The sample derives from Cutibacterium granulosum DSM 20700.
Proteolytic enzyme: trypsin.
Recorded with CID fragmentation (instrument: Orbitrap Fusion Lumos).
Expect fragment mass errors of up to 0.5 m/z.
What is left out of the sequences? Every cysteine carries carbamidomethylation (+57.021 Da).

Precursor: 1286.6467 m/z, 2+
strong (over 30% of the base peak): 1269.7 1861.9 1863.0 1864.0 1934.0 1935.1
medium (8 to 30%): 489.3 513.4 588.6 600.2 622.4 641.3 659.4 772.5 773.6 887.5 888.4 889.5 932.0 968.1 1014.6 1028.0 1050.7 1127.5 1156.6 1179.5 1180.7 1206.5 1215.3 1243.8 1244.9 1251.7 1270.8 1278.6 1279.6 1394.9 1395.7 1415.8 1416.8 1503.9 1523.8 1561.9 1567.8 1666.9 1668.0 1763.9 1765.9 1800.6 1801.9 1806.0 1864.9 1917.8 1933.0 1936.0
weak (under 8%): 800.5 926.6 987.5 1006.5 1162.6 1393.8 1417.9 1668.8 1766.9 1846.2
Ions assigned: y4 489.3 | y6 +VA 659.4 | y7 +I 772.5 | y8 +D 887.5 | y9 +Y 1050.7 | y10 +E 1179.5 | y11 +V 1278.6 | y12 +H 1415.8 | y16 1861.9 | y17 +A 1933.0 | b14 1393.8 | y6-H2O 641.3 | y10-NH3 1162.6 | b7-H2O 622.4 | b16-H2O 1668.0 | a6 513.4 | y7 isotope 773.6 | y11 isotope 1279.6 | y12 isotope 1416.8 | b16-H2O isotope 1668.8
Best hit: SGAPEVVAPVYSHVEYDIVAGEQR (probable)
Modified residues: none
Elemental formula: C114H174N30O38
Calculated monoisotopic mass: 2571.2605 Da
Mass error: +7.1 ppm
Backbone bonds with an ion: 10 of 23
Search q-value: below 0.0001
Observed mass: 2571.279 Da
Residues the ladder does not order: S1-V7, P9-S12, V19-A20, G21-R24